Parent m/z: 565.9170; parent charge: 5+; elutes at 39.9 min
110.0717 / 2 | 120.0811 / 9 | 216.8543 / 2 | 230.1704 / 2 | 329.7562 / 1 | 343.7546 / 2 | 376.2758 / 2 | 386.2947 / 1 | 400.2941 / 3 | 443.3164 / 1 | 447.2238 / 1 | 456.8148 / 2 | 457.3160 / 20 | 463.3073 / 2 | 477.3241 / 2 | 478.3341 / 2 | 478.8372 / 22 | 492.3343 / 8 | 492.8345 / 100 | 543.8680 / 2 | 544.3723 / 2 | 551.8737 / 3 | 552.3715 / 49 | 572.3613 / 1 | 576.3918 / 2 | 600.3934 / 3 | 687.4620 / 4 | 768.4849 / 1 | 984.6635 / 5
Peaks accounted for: y1 +K[+229.1629] 376.28, y2 +S 463.31, y3 +L 576.39, b3 +[+229.1629]-LQT 572.36, a2 443.32, a3 544.37, cleaved tag 230.17
Assignment: [+229.1629]-LQTASDESYK[+229.1629]DPTNIQLSK[+229.1629], low, 60% or another sequence or form, low, 40%

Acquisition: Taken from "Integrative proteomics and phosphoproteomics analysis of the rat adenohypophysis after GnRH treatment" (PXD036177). The sample was obtained from Rattus norvegicus. Recorded for this sample: material: adenohypophysis; multiplexed conditions: negative control and GnRH (gonadorelin) treated. The protein sample was treated with trypsin for digestion. Instrument = Q Exactive HF; fragmentation = HCD.